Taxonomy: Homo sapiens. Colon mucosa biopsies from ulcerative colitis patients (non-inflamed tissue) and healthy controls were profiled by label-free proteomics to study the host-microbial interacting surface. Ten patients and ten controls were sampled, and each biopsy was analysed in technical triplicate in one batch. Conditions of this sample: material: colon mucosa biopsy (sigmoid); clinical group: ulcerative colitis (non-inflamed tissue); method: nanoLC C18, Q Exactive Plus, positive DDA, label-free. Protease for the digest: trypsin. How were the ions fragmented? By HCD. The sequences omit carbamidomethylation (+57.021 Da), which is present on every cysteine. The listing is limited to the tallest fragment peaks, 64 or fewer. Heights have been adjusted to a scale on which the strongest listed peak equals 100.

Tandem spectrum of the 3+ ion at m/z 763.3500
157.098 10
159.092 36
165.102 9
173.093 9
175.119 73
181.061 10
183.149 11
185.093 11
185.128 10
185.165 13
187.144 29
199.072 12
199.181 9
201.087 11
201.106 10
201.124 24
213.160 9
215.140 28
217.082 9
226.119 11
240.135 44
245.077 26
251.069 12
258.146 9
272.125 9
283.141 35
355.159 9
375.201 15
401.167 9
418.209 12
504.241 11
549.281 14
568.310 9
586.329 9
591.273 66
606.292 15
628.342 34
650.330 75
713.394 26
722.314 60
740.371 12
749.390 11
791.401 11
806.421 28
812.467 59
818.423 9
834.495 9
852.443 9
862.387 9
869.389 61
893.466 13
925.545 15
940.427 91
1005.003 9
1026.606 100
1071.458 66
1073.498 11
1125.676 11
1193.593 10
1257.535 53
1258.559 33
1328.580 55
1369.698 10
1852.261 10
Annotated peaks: 159.09 [imm W], 173.09 [internal EA-CO], 175.12 [y1], 199.07 [internal SE-H2O], 201.09 [internal EA], 201.12 [internal TV], 217.08 [internal SE], 226.12 [internal PQ], 240.14 [internal EK-H2O], 258.15 [internal EK], 283.14 [b3], 375.20 [y3], 504.24 [y4], 591.27 [y5], 722.31 [y6], 869.39 [y7], 940.43 [y8], 1071.46 [y9], 1257.54 [y10], 1328.58 [y11]
Proposed sequence: GPQYGTVEKAWMAFMSEAER [fairly high, 90%]
Calculated mass: 2287.0402 Da
Error: -5.2 ppm
Matched intensity: 49%
Cleavages seen: 11 of 19
Protein: Protein kinase C and casein kinase substrate in neurons protein 2 (PACSIN2, Q9UNF0)
Position in protein: 73-92
Measured neutral mass: 2287.028 Da
Stretches of unproven order: G1-Q3, Y4-K9, A18-E19